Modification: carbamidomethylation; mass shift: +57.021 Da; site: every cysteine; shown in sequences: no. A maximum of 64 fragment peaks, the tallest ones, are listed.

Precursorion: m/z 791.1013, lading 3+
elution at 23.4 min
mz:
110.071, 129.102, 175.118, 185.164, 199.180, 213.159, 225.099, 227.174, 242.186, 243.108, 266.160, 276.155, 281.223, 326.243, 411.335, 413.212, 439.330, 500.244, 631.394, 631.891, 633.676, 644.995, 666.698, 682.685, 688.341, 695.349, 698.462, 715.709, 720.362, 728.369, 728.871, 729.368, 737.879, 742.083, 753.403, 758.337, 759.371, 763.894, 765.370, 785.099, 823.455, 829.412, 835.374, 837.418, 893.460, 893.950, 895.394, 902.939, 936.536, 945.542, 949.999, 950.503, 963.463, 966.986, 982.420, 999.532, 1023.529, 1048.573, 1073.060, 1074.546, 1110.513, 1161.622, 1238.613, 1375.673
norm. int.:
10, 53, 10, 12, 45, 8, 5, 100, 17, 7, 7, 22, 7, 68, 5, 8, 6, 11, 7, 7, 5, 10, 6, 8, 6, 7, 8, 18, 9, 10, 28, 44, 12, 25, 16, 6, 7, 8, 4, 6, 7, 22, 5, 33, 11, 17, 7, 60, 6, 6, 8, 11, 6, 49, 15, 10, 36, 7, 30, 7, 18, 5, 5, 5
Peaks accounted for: {"imm(H)": 110.07, "int(LV-CO)": 185.16, "a(2)": 199.18, "int(LV)": 213.16, "int(SH)": 225.10, "b(2)": 227.17, "int(IK)": 242.19, "int(HK)": 266.16, "y(2)": 276.16, "b(3)": 326.24, "a(4)": 411.34, "y(3)": 413.21, "b(4)": 439.33, "y(4)": 500.24, "b(12)(2+)": 631.39, "b(12)(2+) isotope": 631.89, "y(18)(3+)": 682.69, "y(11)(2+)": 688.34, "b(6)": 698.46, "y(19)(3+)": 715.71, "y(20)(3+)": 753.40, "y(13)(2+)": 759.37, "precursor-H2O(3+)": 785.10, "y(15)(2+)": 837.42, "y(7)": 895.39, "y(16)(2+)": 902.94, "b(17)(2+)": 936.54, "y(17)(2+)": 966.99, "y(8)": 982.42, "y(18)(2+)": 1023.53, "b(19)(2+)": 1048.57, "y(19)(2+)": 1073.06, "y(9)": 1110.51, "y(10)": 1238.61, "y(11)": 1375.67}
Peptide: ILVIKMGVAAHKKSHEESHKE
Confidence: high
Alternatives: none in contention
Monoisotopic mass: 2370.2842 Da; Precursor error: -0.9 ppm; Matched intensity: 65%; Protein: Protein S100-A8 (S100A8, P05109); Position in protein: 73-93; Taxon: Homo sapiens; Order not shown by the fragments: G7-V8, H15-E17, K20-E21

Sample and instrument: Sample species: Homo sapiens. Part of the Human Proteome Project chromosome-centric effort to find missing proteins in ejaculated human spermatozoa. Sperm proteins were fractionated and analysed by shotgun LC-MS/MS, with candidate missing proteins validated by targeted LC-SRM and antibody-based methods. Sample details: material: ejaculated spermatozoa. Tandem mass spectra were obtained by HCD.